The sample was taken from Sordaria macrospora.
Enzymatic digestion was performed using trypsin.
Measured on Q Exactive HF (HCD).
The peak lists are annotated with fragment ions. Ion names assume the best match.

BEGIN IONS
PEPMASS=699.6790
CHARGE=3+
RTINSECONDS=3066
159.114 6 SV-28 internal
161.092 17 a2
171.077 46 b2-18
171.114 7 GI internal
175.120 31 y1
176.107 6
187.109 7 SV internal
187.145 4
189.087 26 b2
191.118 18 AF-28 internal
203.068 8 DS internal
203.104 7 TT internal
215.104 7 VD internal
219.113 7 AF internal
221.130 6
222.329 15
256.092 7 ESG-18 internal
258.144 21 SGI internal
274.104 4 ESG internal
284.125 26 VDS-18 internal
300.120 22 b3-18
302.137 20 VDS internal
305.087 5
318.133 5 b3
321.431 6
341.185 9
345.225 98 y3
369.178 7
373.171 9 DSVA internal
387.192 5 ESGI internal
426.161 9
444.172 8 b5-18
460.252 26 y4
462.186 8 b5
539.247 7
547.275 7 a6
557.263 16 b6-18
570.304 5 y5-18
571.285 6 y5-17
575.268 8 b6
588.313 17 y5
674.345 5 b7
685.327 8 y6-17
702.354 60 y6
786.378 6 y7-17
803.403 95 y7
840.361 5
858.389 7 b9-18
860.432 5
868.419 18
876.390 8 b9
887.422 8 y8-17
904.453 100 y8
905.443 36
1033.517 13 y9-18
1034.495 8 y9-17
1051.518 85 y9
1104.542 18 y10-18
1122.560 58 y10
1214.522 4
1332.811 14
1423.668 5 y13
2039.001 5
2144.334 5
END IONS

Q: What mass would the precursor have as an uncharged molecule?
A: M = (m/z − 1.00728) × 3 = 2096.015 Da.

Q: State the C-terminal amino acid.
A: Arginine, R.

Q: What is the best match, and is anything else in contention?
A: {"STESGIVDSVAFTTNQDGLR": 0.99}